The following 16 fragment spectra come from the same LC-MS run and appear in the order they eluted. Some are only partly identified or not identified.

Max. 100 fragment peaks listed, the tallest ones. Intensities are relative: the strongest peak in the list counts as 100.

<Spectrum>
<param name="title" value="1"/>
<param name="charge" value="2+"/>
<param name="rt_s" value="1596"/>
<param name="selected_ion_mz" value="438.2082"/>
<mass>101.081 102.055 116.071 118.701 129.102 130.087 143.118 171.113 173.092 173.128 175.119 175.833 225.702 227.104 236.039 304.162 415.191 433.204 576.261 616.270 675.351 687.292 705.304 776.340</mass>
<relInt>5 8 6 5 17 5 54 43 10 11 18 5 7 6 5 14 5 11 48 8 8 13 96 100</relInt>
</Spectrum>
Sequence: VAEE(me)EER
Assignment confidence: 0.90
Explained peaks:
102.06 → imm. E
143.12 → a2
171.11 → b2
175.12 → y1
304.16 → y2
415.19 → y3-H2O
433.20 → y3
576.26 → y4
687.29 → y5-H2O
705.30 → y5
776.34 → y6

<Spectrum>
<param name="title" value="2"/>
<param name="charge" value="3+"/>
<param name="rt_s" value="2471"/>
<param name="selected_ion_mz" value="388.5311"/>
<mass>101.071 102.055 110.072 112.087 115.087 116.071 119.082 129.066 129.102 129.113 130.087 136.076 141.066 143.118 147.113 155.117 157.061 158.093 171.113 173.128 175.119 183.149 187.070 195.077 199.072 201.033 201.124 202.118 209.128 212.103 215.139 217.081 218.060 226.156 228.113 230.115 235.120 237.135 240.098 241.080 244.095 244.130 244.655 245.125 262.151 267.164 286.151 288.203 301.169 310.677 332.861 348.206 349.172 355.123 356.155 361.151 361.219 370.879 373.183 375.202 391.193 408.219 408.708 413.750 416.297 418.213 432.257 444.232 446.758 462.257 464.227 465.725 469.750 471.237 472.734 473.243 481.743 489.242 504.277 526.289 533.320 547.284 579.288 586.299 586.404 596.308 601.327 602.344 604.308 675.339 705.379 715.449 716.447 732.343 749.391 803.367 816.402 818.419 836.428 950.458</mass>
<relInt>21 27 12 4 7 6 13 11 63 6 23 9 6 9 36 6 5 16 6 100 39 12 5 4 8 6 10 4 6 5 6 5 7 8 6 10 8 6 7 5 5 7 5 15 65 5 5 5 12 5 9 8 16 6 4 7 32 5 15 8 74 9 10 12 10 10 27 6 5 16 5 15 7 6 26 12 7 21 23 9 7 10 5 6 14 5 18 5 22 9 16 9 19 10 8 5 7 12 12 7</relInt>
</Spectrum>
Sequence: KSW(ox)AAGDAVSR
Assignment confidence: 0.70
Alternatives: something unlisted (0.30)
Explained peaks:
112.09 → imm. R-NH3
129.11 → imm. R
158.09 → y1-NH3
175.12 → y1
244.10 → internal AGD
245.13 → b4++
262.15 → y2
361.15 → internal SW(ox)A
361.22 → y3
418.21 → b3
432.26 → y4
465.73 → y9-H2O++
471.24 → b4-H2O
489.24 → b4
547.28 → y5
586.30 → y6-H2O
604.31 → y6
675.34 → y7
732.34 → b7
803.37 → b8

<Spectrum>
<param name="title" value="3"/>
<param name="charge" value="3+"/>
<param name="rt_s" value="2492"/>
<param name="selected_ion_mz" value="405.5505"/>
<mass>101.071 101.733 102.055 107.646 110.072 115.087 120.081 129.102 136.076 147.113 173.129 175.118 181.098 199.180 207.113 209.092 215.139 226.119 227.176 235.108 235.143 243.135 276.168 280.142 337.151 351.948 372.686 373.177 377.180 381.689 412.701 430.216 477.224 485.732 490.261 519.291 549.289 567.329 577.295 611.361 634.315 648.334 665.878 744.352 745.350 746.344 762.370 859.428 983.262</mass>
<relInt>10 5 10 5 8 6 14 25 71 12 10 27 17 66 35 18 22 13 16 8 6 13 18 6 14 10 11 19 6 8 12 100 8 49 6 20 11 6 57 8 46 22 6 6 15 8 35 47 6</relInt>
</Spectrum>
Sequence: LLEPQN(deam)DKTR
Assignment confidence: 0.98
Explained peaks:
101.07 → imm. Q
102.06 → imm. E
175.12 → y1
199.18 → a2
215.14 → internal LE-CO
226.12 → internal PQ
227.18 → b2
243.14 → internal LE
276.17 → y2
372.69 → y6-H2O++
373.18 → y6-NH3++
381.69 → y6++
430.22 → y7++
485.73 → y8-H2O++
519.29 → y4
634.32 → y5
744.35 → y6-H2O
745.35 → y6-NH3
762.37 → y6
859.43 → y7

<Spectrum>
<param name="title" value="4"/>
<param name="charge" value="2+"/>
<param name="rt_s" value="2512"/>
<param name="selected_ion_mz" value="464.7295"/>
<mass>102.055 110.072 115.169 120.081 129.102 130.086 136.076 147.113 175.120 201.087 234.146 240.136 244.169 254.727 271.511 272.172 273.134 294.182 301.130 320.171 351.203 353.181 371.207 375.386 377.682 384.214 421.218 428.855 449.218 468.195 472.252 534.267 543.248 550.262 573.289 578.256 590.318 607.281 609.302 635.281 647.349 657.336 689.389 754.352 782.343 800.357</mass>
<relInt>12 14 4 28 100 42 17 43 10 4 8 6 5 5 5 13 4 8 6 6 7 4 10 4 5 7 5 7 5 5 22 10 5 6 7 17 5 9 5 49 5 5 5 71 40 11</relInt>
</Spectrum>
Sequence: YREEGFK
Assignment confidence: 0.95
Explained peaks:
102.06 → imm. E
120.08 → imm. F
129.10 → y1-H2O
130.09 → y1-NH3
136.08 → imm. Y
147.11 → y1
294.18 → y2
320.17 → b2
351.20 → y3
421.22 → a3
449.22 → b3
550.26 → a4
578.26 → b4
607.28 → a5
635.28 → b5
754.35 → a6
782.34 → b6

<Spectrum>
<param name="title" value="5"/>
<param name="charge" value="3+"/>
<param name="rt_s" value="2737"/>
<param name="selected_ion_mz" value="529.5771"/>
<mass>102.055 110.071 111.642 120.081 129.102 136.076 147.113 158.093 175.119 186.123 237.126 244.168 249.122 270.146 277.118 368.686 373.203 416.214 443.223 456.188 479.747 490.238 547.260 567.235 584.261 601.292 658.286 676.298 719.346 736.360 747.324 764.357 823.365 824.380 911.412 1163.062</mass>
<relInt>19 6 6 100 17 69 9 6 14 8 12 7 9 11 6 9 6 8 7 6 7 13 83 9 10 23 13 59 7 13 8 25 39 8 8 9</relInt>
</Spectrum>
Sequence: TK(cam)EQGYFEGNNSR
Assignment confidence: 0.55
Alternatives: (cam)-TKEQGYFEGNNSR (0.15); something unlisted (0.30)
The fragments leave the site open.
Explained peaks, taking the likeliest candidate:
102.06 → imm. E
120.08 → imm. F
136.08 → imm. Y
158.09 → y1-NH3
175.12 → y1
249.12 → internal FE-CO
270.15 → b2-NH3
277.12 → internal FE
416.21 → b3
443.22 → internal K(cam)EQ
490.24 → y4
547.26 → y5
584.26 → b5-NH3
601.29 → b5
658.29 → y6-H2O
676.30 → y6
736.36 → a6
747.32 → b6-NH3
764.36 → b6
823.37 → y7
911.41 → b7

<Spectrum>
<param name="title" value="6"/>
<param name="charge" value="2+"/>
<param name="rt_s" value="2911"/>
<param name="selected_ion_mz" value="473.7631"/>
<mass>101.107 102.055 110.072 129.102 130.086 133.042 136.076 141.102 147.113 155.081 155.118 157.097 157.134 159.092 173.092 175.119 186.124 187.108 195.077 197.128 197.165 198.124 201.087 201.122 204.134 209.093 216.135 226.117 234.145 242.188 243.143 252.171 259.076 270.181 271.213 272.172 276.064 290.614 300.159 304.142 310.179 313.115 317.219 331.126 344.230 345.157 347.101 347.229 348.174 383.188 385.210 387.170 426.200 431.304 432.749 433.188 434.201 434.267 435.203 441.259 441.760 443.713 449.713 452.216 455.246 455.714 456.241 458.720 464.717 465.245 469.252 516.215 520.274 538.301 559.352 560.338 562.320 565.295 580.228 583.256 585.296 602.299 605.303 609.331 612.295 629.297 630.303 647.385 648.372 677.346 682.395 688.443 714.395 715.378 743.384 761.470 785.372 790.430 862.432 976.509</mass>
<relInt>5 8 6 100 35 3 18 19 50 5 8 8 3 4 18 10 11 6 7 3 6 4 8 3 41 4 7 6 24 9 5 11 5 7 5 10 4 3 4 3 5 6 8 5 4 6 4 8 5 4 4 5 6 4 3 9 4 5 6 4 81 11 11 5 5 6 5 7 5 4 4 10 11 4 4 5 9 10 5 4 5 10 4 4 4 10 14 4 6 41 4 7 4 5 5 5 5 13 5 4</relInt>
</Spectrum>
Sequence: (fo)-KIDQSLSK
Assignment confidence: 0.70
Alternatives: K(fo)IDQSLSK (0.15)
The fragments leave the site open.
Explained peaks, taking the likeliest candidate:
101.11 → imm. K
129.10 → a1
130.09 → y1-NH3
147.11 → y1
157.10 → b1
216.14 → y2-H2O
234.15 → y2
242.19 → a2
252.17 → b2-H2O
270.18 → b2
313.12 → internal DQS-H2O
331.13 → internal DQS
347.23 → y3
385.21 → b3
562.32 → y5
677.35 → y6
790.43 → y7

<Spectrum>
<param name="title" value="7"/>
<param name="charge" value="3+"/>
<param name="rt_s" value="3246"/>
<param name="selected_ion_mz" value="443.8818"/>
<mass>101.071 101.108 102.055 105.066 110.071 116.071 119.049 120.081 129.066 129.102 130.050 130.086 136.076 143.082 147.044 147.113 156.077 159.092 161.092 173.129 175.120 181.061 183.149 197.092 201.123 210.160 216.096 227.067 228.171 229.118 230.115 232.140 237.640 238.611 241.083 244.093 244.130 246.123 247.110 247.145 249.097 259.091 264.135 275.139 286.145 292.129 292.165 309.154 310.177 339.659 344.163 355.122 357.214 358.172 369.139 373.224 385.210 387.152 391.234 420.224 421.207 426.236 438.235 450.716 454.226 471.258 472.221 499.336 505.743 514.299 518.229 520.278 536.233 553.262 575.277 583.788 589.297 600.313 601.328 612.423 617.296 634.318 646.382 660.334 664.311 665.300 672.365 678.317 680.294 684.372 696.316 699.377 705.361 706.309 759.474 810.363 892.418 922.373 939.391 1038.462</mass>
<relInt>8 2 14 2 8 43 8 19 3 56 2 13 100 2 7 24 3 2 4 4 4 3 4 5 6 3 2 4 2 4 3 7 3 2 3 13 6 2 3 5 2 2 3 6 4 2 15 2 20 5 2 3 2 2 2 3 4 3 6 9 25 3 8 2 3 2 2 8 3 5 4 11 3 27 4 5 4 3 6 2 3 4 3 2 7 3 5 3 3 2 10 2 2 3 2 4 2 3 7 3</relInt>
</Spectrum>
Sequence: YKVENE(me)DQYK
Assignment confidence: 0.90
Explained peaks:
101.07 → imm. Q
101.11 → imm. K
102.06 → imm. E
129.10 → y1-H2O
130.09 → y1-NH3
136.08 → imm. Y
147.11 → y1
201.12 → internal VE-CO
216.10 → internal EN-CO
228.17 → internal KV
229.12 → internal VE
241.08 → internal E(me)D-H2O
244.09 → internal EN
259.09 → internal E(me)D
264.14 → internal QY-CO
275.14 → b2-NH3
292.13 → internal QY
292.17 → b2
309.15 → b5-NH3++
310.18 → y2
339.66 → y5-H2O++
357.21 → internal KVE
369.14 → internal ENE(me)-H2O
373.22 → b3-H2O
387.15 → internal ENE(me)
391.23 → b3
420.22 → y3-H2O
421.21 → y3-NH3
438.24 → y3
471.26 → internal KVEN
520.28 → b4
536.23 → y4-NH3
553.26 → y4
575.28 → y9-NH3++
583.79 → y9++
617.30 → b5-NH3
634.32 → b5
678.32 → y5-H2O
696.32 → y5
810.36 → y6
922.37 → y7-NH3
1038.46 → y8

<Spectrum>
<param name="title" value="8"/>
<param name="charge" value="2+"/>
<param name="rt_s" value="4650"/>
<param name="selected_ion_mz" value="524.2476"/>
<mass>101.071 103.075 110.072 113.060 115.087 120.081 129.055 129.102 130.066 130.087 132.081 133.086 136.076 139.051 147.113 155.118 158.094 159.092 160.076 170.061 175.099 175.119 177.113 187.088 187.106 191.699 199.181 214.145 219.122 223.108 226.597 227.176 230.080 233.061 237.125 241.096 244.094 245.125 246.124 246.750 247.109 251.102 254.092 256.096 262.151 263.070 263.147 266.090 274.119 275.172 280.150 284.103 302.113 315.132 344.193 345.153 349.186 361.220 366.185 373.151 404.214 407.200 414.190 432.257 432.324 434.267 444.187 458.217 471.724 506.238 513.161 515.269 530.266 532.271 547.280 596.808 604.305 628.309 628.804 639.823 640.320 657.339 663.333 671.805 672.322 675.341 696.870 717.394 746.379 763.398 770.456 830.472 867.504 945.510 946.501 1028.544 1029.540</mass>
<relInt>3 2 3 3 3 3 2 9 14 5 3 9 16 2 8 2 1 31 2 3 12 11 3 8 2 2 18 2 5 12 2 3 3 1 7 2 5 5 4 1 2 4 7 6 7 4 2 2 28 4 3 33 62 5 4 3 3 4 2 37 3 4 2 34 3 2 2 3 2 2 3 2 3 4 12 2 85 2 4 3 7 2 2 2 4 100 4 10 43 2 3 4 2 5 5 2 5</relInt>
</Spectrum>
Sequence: (fo)-SWAAGDAVSR
Assignment confidence: 0.85
Alternatives: something unlisted (0.15)
Explained peaks:
158.09 → y1-NH3
159.09 → imm. W
175.12 → y1
187.11 → internal VS
244.09 → internal AGD
245.13 → y2-NH3
262.15 → y2
274.12 → a2
284.10 → b2-H2O
302.11 → b2
315.13 → internal AAGD
344.19 → y3-NH3
345.15 → a3
361.22 → y3
373.15 → b3
432.26 → y4
444.19 → b4
458.22 → y9-NH3++
547.28 → y5
604.31 → y6
675.34 → y7
746.38 → y8

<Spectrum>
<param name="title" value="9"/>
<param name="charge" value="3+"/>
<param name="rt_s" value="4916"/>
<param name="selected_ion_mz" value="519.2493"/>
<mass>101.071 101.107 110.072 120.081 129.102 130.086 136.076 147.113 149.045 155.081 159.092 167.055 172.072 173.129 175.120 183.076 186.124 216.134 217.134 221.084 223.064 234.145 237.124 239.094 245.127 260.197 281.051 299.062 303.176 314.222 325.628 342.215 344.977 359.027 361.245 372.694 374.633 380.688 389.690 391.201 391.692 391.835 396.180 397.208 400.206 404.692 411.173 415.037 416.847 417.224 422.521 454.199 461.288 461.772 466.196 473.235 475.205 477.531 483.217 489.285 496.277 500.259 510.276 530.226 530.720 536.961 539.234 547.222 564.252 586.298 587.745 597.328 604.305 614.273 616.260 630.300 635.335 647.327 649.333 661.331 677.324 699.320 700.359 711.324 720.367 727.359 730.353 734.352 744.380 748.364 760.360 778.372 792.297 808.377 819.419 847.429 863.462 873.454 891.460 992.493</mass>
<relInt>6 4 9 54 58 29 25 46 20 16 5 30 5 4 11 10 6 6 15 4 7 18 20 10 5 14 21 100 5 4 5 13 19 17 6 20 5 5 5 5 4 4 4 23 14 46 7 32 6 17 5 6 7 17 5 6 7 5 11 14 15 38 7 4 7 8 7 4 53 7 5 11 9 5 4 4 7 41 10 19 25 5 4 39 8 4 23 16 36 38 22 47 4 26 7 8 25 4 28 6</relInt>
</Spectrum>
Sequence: KGGVFN(deam)GSPFM(ox)NQR
Assignment confidence: 0.98
Explained peaks:
101.07 → imm. Q
101.11 → a1
120.08 → imm. F
175.12 → y1
186.12 → b2
303.18 → y2
314.22 → a4
342.22 → b4
372.69 → y6-CH4SO++
396.18 → y6-NH3++
404.69 → y6++
417.22 → y3
461.29 → a5
489.29 → b5
500.26 → y4-CH4SO
547.22 → y4-NH3
564.25 → y4
586.30 → b6-H2O
604.31 → b6
647.33 → y5-CH4SO
661.33 → b7
711.32 → y5
720.37 → a8
730.35 → b8-H2O
744.38 → y6-CH4SO
748.36 → b8
778.37 → precursor++
808.38 → y6
992.49 → b10

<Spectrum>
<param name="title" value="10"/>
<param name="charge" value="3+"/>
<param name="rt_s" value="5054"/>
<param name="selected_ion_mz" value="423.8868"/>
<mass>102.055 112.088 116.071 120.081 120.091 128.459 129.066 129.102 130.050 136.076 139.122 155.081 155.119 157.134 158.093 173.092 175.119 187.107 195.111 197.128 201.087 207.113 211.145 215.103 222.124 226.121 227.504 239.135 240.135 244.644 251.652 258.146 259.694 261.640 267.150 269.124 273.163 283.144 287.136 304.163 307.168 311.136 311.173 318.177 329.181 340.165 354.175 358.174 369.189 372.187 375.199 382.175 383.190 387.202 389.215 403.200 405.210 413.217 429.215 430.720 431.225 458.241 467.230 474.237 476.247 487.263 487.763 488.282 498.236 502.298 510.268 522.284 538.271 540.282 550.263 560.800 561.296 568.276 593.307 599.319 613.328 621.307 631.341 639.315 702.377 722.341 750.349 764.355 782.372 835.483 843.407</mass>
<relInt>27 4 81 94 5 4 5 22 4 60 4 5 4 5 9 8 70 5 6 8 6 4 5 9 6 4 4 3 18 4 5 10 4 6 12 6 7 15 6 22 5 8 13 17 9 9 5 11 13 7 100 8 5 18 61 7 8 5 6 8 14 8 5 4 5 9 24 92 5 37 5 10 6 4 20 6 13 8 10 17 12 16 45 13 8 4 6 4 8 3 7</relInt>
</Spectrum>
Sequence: EKFYAE(me)LAER
Assignment confidence: 0.80
Alternatives: EKFYAELAE(me)R (0.10)
The fragments leave the site open.
Explained peaks, taking the likeliest candidate:
102.06 → a1
112.09 → imm. R-NH3
120.08 → imm. F
136.08 → imm. Y
158.09 → y1-NH3
173.09 → internal AE-CO
175.12 → y1
187.11 → internal AE(me)-CO
201.09 → internal AE
215.10 → internal AE(me)
240.14 → b2-H2O
244.64 → y4++
258.15 → b2
287.14 → y2-NH3
304.16 → y2
307.17 → y5-H2O++
358.17 → y3-NH3
375.20 → y3
382.18 → internal FYA
387.20 → b3-H2O
405.21 → b3
488.28 → y4
510.27 → internal KFYA
540.28 → a4
550.26 → b4-H2O
568.28 → b4
613.33 → y5-H2O
621.31 → b5-H2O
631.34 → y5
639.32 → b5
702.38 → y6
764.36 → b6-H2O
782.37 → b6

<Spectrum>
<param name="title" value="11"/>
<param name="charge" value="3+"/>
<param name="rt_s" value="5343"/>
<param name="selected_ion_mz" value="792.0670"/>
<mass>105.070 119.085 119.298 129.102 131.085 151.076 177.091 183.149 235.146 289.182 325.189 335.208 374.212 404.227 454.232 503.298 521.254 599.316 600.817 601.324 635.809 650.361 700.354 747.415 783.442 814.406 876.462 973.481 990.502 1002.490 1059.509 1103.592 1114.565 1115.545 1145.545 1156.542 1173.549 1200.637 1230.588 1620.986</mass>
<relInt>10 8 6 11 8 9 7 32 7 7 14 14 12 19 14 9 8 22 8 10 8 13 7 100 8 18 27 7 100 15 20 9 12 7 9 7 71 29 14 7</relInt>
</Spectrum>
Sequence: EDRVVTNSTGNPINEPFVTQR via the M+1 peak
Assignment confidence: 0.99
Explained peaks:
325.19 → internal NPI
374.21 → y6++
404.23 → y3
454.23 → internal PINE
503.30 → y4
521.25 → b10-H2O++
599.32 → b5
600.82 → y10++
635.81 → b12++
650.36 → y5
700.35 → b6
747.42 → y6
814.41 → b7
876.46 → y7
973.48 → y8-NH3
990.50 → y8
1002.49 → b9
1059.51 → b10
1103.59 → y9
1156.54 → b11-NH3
1173.55 → b11
1200.64 → y10

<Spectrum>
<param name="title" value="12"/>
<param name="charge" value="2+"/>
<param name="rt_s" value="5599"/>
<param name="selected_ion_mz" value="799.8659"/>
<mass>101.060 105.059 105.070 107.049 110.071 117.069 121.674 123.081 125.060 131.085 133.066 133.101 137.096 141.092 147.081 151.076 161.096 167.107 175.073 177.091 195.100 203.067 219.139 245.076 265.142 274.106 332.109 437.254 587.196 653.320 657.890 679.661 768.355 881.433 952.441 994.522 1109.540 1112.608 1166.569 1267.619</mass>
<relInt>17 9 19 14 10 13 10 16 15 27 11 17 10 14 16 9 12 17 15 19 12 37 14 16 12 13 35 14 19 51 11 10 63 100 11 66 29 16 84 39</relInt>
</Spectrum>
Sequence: SDETGDIIDSEVYR
Assignment confidence: 0.99
Explained peaks:
175.07 → a2
203.07 → b2
245.08 → internal DE
274.11 → internal TGD
332.11 → b3
437.25 → y3
587.20 → b6-H2O
653.32 → y5
768.36 → y6
881.43 → y7
994.52 → y8
1109.54 → y9
1166.57 → y10
1267.62 → y11

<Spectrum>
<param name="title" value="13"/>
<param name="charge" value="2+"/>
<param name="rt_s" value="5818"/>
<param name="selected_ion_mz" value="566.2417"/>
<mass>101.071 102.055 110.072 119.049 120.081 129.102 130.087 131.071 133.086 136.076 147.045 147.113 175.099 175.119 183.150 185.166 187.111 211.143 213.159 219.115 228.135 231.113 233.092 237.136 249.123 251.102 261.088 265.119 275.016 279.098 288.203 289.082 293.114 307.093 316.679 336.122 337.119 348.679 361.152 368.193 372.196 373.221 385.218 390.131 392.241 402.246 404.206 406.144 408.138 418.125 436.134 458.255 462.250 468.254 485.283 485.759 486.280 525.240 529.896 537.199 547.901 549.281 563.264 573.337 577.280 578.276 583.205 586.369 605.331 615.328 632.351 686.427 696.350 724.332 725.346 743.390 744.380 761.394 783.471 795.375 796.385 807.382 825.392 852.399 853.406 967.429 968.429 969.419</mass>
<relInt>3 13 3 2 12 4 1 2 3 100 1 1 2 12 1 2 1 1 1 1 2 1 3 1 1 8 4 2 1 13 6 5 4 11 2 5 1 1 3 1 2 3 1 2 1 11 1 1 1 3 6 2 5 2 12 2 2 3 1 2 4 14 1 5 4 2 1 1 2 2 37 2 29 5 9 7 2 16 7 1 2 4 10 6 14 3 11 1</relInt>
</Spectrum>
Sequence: (fo)-DYEFM(ox)NIR
Assignment confidence: 0.85
Alternatives: something unlisted (0.15)
Explained peaks:
102.06 → imm. E
120.08 → imm. F
136.08 → imm. Y
175.12 → y1
228.14 → internal NI
265.12 → internal YE-CO
279.10 → a2
288.20 → y2
289.08 → b2-H2O
293.11 → internal YE
307.09 → b2
316.68 → y5-CH4SO++
348.68 → y5++
385.22 → y3-NH3
402.25 → y3
408.14 → a3
418.13 → b3-H2O
436.13 → b3
485.28 → y4-CH4SO
549.28 → y4
583.21 → b4
632.35 → y5-CH4SO
696.35 → y5
761.39 → y6-CH4SO
807.38 → y6-H2O
825.39 → y6

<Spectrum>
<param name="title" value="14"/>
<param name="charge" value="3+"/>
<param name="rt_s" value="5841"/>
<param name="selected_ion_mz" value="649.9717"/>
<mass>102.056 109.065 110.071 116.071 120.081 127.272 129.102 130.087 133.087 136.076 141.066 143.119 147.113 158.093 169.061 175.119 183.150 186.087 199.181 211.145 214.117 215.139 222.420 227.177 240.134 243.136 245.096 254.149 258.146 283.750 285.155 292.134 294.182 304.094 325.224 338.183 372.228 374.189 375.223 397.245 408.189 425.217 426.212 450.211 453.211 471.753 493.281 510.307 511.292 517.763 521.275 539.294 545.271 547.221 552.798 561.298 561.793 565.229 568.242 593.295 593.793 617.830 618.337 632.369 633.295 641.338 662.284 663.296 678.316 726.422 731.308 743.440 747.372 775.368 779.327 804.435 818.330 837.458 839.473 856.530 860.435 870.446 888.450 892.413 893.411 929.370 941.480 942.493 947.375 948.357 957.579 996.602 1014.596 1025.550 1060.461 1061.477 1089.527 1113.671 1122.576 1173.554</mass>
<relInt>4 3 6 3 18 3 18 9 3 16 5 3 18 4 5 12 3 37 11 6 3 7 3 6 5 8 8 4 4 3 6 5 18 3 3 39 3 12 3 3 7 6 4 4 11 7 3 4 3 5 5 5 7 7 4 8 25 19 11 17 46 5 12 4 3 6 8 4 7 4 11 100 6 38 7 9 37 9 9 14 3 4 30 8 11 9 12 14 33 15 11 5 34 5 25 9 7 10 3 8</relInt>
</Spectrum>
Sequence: GTM(diox)KDPIIIESYDDYR
Assignment confidence: 0.90
Explained peaks:
102.06 → imm. E
136.08 → imm. Y
141.07 → b2-H2O
158.09 → y1-NH3
175.12 → y1
304.09 → b3-H2O
338.18 → y2
450.21 → b4
453.21 → y3
547.22 → b5-H2O
565.23 → b5
568.24 → y4
662.28 → b6
731.31 → y5
747.37 → a7
775.37 → b7
818.33 → y6
870.45 → b8-H2O
888.45 → b8
929.37 → y7-H2O
947.38 → y7
1060.46 → y8
1173.55 → y9

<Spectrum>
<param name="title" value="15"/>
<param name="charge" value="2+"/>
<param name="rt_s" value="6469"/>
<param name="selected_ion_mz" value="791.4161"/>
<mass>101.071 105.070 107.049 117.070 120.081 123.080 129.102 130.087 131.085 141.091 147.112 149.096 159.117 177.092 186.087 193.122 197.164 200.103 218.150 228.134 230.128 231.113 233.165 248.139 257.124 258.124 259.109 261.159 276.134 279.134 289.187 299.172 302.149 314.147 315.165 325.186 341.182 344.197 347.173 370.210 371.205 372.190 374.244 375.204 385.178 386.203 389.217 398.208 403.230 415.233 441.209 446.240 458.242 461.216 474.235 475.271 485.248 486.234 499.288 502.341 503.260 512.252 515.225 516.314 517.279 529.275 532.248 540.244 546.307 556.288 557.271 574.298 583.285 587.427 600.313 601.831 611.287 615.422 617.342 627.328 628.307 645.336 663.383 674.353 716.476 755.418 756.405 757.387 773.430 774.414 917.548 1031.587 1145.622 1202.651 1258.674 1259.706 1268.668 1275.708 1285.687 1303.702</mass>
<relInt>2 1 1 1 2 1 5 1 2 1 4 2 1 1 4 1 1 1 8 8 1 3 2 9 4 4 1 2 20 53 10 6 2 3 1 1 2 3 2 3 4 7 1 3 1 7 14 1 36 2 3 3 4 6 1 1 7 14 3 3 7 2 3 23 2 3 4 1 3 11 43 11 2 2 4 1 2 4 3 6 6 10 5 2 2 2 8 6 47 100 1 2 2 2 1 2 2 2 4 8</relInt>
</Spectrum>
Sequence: KLFILTSNNNGTPY
Assignment confidence: 0.85
Alternatives: something unlisted (0.15)
Explained peaks:
120.08 → imm. F
279.13 → y2
502.34 → b4
587.43 → a5
601.83 → b11++
615.42 → b5
716.48 → b6
917.55 → b8
1031.59 → b9
1145.62 → b10
1202.65 → b11
1275.71 → a12
1285.69 → b12-H2O
1303.70 → b12

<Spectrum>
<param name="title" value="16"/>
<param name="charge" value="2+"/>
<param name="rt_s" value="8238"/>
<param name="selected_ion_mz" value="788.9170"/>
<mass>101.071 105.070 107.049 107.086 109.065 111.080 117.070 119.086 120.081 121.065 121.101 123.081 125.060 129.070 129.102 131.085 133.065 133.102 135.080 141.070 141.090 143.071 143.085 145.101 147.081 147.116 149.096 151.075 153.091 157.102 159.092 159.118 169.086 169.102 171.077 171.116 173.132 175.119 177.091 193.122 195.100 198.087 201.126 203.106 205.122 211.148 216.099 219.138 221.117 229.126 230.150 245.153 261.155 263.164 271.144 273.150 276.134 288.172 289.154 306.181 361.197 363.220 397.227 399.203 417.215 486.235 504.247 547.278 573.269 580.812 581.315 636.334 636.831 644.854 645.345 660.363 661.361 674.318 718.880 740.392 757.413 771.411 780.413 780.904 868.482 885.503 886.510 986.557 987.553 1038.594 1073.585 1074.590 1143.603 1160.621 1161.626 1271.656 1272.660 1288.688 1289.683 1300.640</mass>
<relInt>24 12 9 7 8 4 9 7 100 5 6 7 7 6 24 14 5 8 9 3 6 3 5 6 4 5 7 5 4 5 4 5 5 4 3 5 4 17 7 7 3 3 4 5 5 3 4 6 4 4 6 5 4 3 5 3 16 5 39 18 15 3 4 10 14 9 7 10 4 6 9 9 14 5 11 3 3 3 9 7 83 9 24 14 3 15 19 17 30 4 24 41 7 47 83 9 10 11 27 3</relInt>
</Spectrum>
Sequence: (fo)-IFQSSTKPLWWR
Assignment confidence: 0.80
Alternatives: something unlisted (0.20)
Explained peaks:
101.07 → imm. Q
120.08 → imm. F
159.09 → imm. W
175.12 → y1
198.09 → internal QS-H2O
216.10 → internal QS
230.15 → internal TK
261.16 → a2
271.14 → b2-H2O
276.13 → internal FQ
289.15 → b2
361.20 → y2
399.20 → b3-H2O
417.22 → b3
486.24 → b4-H2O
504.25 → b4
547.28 → y3
573.27 → b5-H2O
580.81 → y9++
636.33 → y10-NH3++
644.85 → y10++
660.36 → y4
674.32 → b6-H2O
740.39 → y5-NH3
757.41 → y5
780.41 → precursor-NH3++
868.48 → y6-NH3
885.50 → y6
986.56 → y7
1073.59 → y8
1143.60 → y9-NH3
1160.62 → y9
1271.66 → y10-NH3
1272.66 → y10-NH3 13C
1288.69 → y10

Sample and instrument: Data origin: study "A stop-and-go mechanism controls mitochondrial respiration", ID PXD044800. Organism(s): Saccharomyces cerevisiae. Recorded for this sample: material: mitochondria. Proteolytic enzyme: trypsin. Mass spectrometer used: Orbitrap Exploris 480.